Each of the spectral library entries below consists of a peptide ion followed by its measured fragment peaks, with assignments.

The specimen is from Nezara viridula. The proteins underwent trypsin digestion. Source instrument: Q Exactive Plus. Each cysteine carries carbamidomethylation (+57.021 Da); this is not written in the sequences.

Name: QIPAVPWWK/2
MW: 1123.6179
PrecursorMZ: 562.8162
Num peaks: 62
84.04 5 imm Q-NH3
84.08 3 imm K-NH3
86.10 21 imm L/I
101.07 3 a1
120.08 3
129.07 17
129.10 5 y1-H2O
130.09 3 y1-NH3
136.08 2
141.07 1
141.10 7 internal PA-CO
147.11 7 y1
149.07 1
159.09 7 imm W
169.10 25 internal PA
169.13 9 internal VP-CO
170.06 3
175.12 3
196.14 40
197.13 43 internal VP
201.12 1
214.15 100 a2
215.10 1
224.14 21 b2-H2O
225.12 6 b2-NH3
240.17 4
242.15 19 b2
246.16 3
256.14 2 internal PW-CO
268.17 11 internal PAV
284.14 14 internal PW
290.13 1
315.18 1 y2-H2O
322.17 5 b3-NH3
333.19 18 y2
363.19 2
365.22 4 internal PAVP
375.20 4
376.20 5
393.21 5 b4-NH3
416.21 4
442.24 35 y7²⁺
450.22 1
454.24 1 internal AVPW
470.22 9 internal PWW
488.23 1
519.27 3 y3
523.30 2
551.29 6 internal PAVPW
553.81 1 precursor-H2O²⁺
569.37 5
598.31 2 y4-H2O
616.32 83 y4
638.30 1
684.40 1
709.38 4
715.39 11 y5
737.38 8 internal PAVPWW
786.43 8 y6
787.42 4
806.44 1
883.48 73 y7
Chance of being right: 99%

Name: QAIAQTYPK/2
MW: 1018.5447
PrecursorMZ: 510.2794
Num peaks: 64
72.08 2
74.06 2 imm T
83.06 4
84.04 10 imm Q-NH3
84.08 11 imm K-NH3
86.10 91 imm L/I
97.39 2
101.07 14 a1
101.11 2 imm K
129.10 14 y1-H2O
136.08 16 imm Y
143.12 4
147.11 17 y1
154.10 14
155.08 20
157.13 5 internal AI-CO
172.11 22 a2
182.09 26 b2-H2O
183.08 9 b2-NH3
185.13 6 internal AI
200.10 27 b2
212.10 2
226.15 17 y2-H2O
244.17 100 y2
268.17 14
283.14 5 internal AQT-H2O
289.16 2
295.18 6 b3-H2O
296.16 21 b3-NH3
301.15 5 internal AQT
313.19 9 b3
345.67 2 y6-NH3²⁺
366.21 2 b4-H2O
367.20 5 b4-NH3
407.23 11 y3
431.23 2
446.20 5
464.21 2
492.77 2
494.27 7 b5-H2O
495.27 2
501.27 45 precursor-H2O²⁺
501.78 54 precursor-H2O²⁺ 13C
508.28 16 y4
577.31 12
578.30 8
579.30 2
595.32 7 b6-H2O
596.31 6
618.33 2 y5-H2O
619.31 10 y5-NH3
636.34 15 y5
672.34 1
690.35 5 y6-NH3
707.37 41 y6
714.36 2
730.39 2
731.38 2
740.37 7
758.38 6 b7-H2O
759.38 6
820.46 14 y7
891.49 5 y8
893.48 2
Chance of being right: 99%

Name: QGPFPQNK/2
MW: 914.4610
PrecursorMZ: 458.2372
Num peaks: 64
70.07 46 imm P
72.08 19
84.04 13 imm Q-NH3
84.08 14 imm K-NH3
86.10 100
87.06 5 imm N
101.07 9 a1
102.06 7
110.07 6
120.08 5 imm F
129.10 21 y1-H2O
130.09 7 y1-NH3
136.08 10
141.07 5
142.12 11
143.12 8
147.11 12 y1
158.09 5 a2
159.08 3
168.08 13 b2-H2O
169.06 5 b2-NH3
169.13 3
171.11 4
175.12 9
183.11 9
186.09 7 b2
187.14 32
195.09 8
197.13 2
201.12 4
215.14 29
217.13 14
226.12 10
230.11 4
232.07 12
254.15 12
261.15 15 y2
266.11 35 b3-NH3
272.16 9
293.67 4
340.16 6 internal PQN
341.15 4
357.25 7
358.17 3
359.19 4
365.70 8 y6²⁺
384.20 5
385.19 15
412.20 12 b4-H2O
416.73 4
449.23 39 precursor-H2O²⁺
451.23 5
461.25 13
469.24 6 y4-NH3
486.27 70 y4
532.28 47
586.33 20
633.33 5 y5
637.31 5 b6-H2O
645.37 7
702.39 73
730.39 8 y6
731.38 4
803.44 24
Chance of being right: 99%

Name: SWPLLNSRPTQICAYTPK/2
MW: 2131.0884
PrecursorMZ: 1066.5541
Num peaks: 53
147.11 13 y1
183.15 5 internal PL-CO
204.09 3
211.14 4 internal PL
226.15 20 y2-H2O
244.16 100 y2
244.19 4
246.12 17 a2
268.38 3
274.12 22 b2
342.13 3
345.21 27 y3
371.17 4 b3
459.20 4
484.25 4 b4
536.27 6
579.32 4 y5
640.84 5 b11²⁺
676.36 5
676.86 5
739.34 6 y6
808.41 4
812.92 4 b14²⁺
852.44 6 y7
921.48 7 y16-NH3²⁺
929.99 35 y16²⁺
944.97 4 b16²⁺
945.48 6
954.51 5 b8
1044.54 21
1045.52 5
1052.54 6
1057.54 25 precursor-H2O²⁺
1058.05 45 precursor-NH3²⁺
1058.24 4
1058.53 28
1178.59 4 y10
1180.63 6
1280.67 5 b11
1393.75 10 b12
1535.78 5 y13
1615.84 6
1624.82 11 b14
1759.89 6 a15
1787.88 12 b15
1788.91 20
1844.93 5
1860.00 4
1860.96 17
1870.90 5 b16-H2O
1888.93 45 b16
1889.94 63 b16 13C
1890.91 22
Chance of being right: 99%